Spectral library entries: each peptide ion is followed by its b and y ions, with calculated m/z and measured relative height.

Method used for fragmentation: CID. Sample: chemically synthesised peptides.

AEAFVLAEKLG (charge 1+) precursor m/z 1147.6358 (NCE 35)
* 517.298 -> 2 <y5>
* 518.261 -> 2 <b5>
* 630.382 -> 3 <y6>
* 631.345 -> 11 <b6>
* 702.382 -> 12 <b7>
* 729.451 -> 1 <y7>
* 831.425 -> 26 <b8>
* 876.519 -> 1 <y8>
* 947.556 -> 4 <y9>
* 959.520 -> 13 <b9>
* 1072.604 -> 100 <b10>

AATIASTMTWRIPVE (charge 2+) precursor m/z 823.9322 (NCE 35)
* 247.129 -> 1 <y2>
* 344.182 -> 25 <y3>
* 357.213 -> 2 <b4>
* 428.250 -> 4 <b5>
* 457.266 -> 13 <y4>
* 515.282 -> 4 <b6>
* 516.271 -> 1 <y8^2>
* 566.795 -> 2 <y9^2>
* 595.803 -> 4 <b11^2>
* 610.311 -> 2 <y10^2>
* 613.367 -> 18 <y5>
* 616.330 -> 3 <b7>
* 645.829 -> 4 <y11^2>
* 652.345 -> 9 <b12^2>
* 700.871 -> 12 <b13^2>
* 702.371 -> 23 <y12^2>
* 747.371 -> 6 <b8>
* 750.406 -> 100 <b14^2>
* 752.895 -> 11 <y13^2>
* 788.414 -> 9 <y14^2>
* 799.446 -> 16 <y6>
* 848.418 -> 3 <b9>
* 900.494 -> 23 <y7>
* 1031.534 -> 13 <y8>
* 1034.498 -> 5 <b10>
* 1132.582 -> 14 <y9>
* 1190.599 -> 22 <b11>
* 1219.614 -> 13 <y10>
* 1290.651 -> 10 <y11>
* 1303.683 -> 70 <b12>
* 1400.735 -> 4 <b13>
* 1403.735 -> 11 <y12>

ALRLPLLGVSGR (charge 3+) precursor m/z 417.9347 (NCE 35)
* 175.119 -> 15 <y1>
* 185.128 -> 3 <b2>
* 209.624 -> 2 <y4^2>
* 227.660 -> 2 <b4^2>
* 232.140 -> 11 <y2>
* 238.135 -> 7 <y5^2>
* 276.187 -> 3 <b5^2>
* 294.677 -> 24 <y6^2>
* 319.172 -> 55 <y3>
* 332.729 -> 19 <b6^2>
* 389.271 -> 100 <b7^2>
* 399.745 -> 17 <y8^2>
* 454.314 -> 2 <b4>
* 467.316 -> 66 <b9^2>
* 475.262 -> 71 <y5>
* 510.832 -> 29 <b10^2>
* 534.338 -> 21 <y10^2>
* 588.346 -> 10 <y6>
* 664.450 -> 23 <b6>
* 777.535 -> 11 <b7>
* 834.556 -> 6 <b8>

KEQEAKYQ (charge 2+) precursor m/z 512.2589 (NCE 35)
* 258.145 -> 5 <b2>
* 386.203 -> 9 <b3>
* 439.224 -> 1 <b7^2>
* 448.211 -> 3 <y7^2>
* 638.314 -> 7 <y5>
* 766.373 -> 65 <y6>
* 877.441 -> 7 <b7>
* 895.416 -> 100 <y7>

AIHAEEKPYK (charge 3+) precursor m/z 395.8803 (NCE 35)
* 147.113 -> 4 <y1>
* 185.128 -> 9 <b2>
* 204.118 -> 2 <y3^2>
* 261.637 -> 5 <b5^2>
* 268.166 -> 3 <y4^2>
* 310.176 -> 3 <y2>
* 322.187 -> 9 <b3>
* 326.158 -> 2 <b6^2>
* 332.687 -> 21 <y5^2>
* 390.206 -> 6 <b7^2>
* 407.229 -> 18 <y3>
* 432.727 -> 21 <y7^2>
* 438.732 -> 4 <b8^2>
* 501.256 -> 100 <y8^2>
* 520.264 -> 13 <b9^2>
* 522.267 -> 21 <b5>
* 535.324 -> 3 <y4>
* 557.798 -> 9 <y9^2>
* 651.310 -> 6 <b6>
* 664.366 -> 2 <y5>
* 793.409 -> 2 <y6>
* 864.446 -> 2 <y7>

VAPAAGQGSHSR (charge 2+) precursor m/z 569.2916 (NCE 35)
* 410.240 -> 2 <b5>
* 484.239 -> 100 <y10^2>
* 519.757 -> 4 <y11^2>
* 543.263 -> 3 <y5>
* 671.322 -> 1 <y6>
* 728.343 -> 5 <y7>
* 799.381 -> 3 <y8>
* 967.470 -> 3 <y10>

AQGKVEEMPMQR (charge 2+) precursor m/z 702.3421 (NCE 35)
* 200.103 -> 3 <b2>
* 257.124 -> 6 <b3>
* 303.178 -> 5 <y2>
* 371.690 -> 5 <b7^2>
* 385.219 -> 13 <b4>
* 396.181 -> 2 <y6^2>
* 434.218 -> 3 <y3>
* 460.702 -> 2 <y7^2>
* 484.288 -> 34 <b5>
* 485.737 -> 9 <b9^2>
* 510.236 -> 7 <y8^2>
* 531.271 -> 74 <y4>
* 551.257 -> 2 <b10^2>
* 574.284 -> 41 <y9^2>
* 602.794 -> 84 <y10^2>
* 613.330 -> 16 <b6>
* 615.286 -> 6 <b11^2>
* 662.311 -> 65 <y5>
* 666.824 -> 29 <y11^2>
* 742.373 -> 24 <b7>
* 791.354 -> 38 <y6>
* 873.413 -> 40 <b8>
* 920.396 -> 98 <y7>
* 970.466 -> 2 <b9>
* 1019.465 -> 100 <y8>
* 1101.507 -> 5 <b10>
* 1147.560 -> 4 <y9>
* 1204.581 -> 27 <y10>
* 1229.565 -> 15 <b11>